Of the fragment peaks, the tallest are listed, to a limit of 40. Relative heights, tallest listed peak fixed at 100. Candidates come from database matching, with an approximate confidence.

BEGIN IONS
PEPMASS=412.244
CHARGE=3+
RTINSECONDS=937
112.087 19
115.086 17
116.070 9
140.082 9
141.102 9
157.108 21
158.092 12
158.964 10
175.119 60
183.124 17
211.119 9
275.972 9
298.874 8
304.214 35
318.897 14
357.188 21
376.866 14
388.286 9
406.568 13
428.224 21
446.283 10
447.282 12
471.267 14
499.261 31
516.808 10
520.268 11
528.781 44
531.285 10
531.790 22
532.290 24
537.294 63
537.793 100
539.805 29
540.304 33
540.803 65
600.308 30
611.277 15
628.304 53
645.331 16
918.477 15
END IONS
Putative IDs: {"RAEAAEK[+304.2071]R": 0.99}
Chemical formula: C45[13C]7H92N16[15N]2O16; Calculated mass: 1233.7114 Da; Protein: Caldesmon (CALD1, Q05682); Position in protein: 612-619; Observed mass: 1233.710 Da
Peak identities: 112.087 [R-NH3 immonium] | 157.108 [y(1)-H2O] | 158.092 [y(1)-NH3] | 175.119 [y(1)] | 211.119 [b(2)-NH3] | 304.214 [y(2)(2+)] | 357.188 [b(3)] | 406.568 [precursor-NH3(3+)] | 428.224 [b(4)] | 471.267 [a(5)] | 499.261 [b(5)] | 600.308 [a(6)] | 611.277 [b(6)-NH3] | 628.304 [b(6)]

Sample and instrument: Origin (species): Homo sapiens. Peptides were generated by digestion with trypsin. The fragmentation method was HCD, and the measurements were made on Orbitrap Exploris 480.